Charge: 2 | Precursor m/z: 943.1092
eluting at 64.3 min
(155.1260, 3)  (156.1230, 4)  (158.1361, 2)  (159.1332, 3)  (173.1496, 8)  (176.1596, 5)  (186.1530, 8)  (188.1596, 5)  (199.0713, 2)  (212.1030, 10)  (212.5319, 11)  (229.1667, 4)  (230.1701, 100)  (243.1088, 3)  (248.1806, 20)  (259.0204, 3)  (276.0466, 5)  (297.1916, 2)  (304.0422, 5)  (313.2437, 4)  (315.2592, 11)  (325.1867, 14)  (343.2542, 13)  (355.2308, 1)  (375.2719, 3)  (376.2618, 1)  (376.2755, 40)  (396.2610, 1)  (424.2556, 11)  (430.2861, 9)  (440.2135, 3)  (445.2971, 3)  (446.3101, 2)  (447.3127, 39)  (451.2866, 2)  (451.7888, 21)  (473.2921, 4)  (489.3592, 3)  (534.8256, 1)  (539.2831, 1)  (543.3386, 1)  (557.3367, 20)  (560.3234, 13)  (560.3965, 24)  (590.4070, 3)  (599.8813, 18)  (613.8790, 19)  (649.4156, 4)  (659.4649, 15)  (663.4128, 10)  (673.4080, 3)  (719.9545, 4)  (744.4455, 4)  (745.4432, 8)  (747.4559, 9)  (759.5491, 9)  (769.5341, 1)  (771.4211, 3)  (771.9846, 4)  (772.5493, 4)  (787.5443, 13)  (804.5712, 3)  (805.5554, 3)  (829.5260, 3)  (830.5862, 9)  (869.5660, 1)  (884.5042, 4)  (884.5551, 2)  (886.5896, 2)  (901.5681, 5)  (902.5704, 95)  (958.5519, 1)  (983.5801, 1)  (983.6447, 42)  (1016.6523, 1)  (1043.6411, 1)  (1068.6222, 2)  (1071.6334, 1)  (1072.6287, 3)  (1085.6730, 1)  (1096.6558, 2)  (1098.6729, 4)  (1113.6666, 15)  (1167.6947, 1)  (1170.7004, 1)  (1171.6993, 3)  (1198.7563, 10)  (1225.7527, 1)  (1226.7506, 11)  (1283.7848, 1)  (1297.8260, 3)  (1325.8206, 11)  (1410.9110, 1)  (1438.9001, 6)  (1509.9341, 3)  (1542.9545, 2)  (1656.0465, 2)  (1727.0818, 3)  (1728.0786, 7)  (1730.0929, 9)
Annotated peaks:
int. PN 212.1030
cleaved tag 230.1701
a_1 315.2592
int. PNI 325.1867
b_1 343.2542
y_1 376.2755
int. PNIV 424.2556
b_2 430.2861
int. DPNI 440.2135
int. SK(tmt) 445.2971
y_2 447.3127
int. K(tmt)D 473.2921
b_6^2+ 557.3367
int. SK(tmt)D 560.3234
y_3 560.3965
b_7^2+ 613.8790
y_4 659.4649
b_8^2+ 663.4128
b_9^2+ 719.9545
a_3 759.5491
b_3-18 769.5341
y_10^2+ 771.9846
y_5 772.5493
b_3 787.5443
y_6-17 869.5660
b_4-18 884.5551
y_6 886.5896
b_4 902.5704
y_7 983.6447
a_6 1085.6730
y_8 1098.6729
b_6 1113.6666
a_7 1198.7563
b_7 1226.7506
a_8 1297.8260
b_8 1325.8206
a_9 1410.9110
b_9 1438.9001
b_10 1509.9341
y_10 1542.9545
Candidates, best first:
* (tmt)-LSK(tmt)DPNIVIAK(tmt) (prob. 99%)
Modifications: a TMT 6/10/11-plex tag on the N-terminus, a TMT 6/10/11-plex tag on K3 and a TMT 6/10/11-plex tag on K11; Elemental formula: C78[13C]12H156N17[15N]3O22; Monoisotopic mass: 1884.2017 Da; Share of listed intensity explained: 70%; Backbone bonds with an ion: 10 of 10; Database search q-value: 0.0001; Protein: Protein disulfide-isomerase A3 (Pdia3, P27773); Protein positions: 423-433; Neutral mass: 1884.204 Da; Residues the ladder does not order: none

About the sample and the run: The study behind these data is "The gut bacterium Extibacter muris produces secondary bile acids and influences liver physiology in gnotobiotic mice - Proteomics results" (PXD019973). Derived from Mus musculus. Experimental condition: material: liver. Peptides were generated by digestion with trypsin. What were the spectra measured on? Q Exactive HF.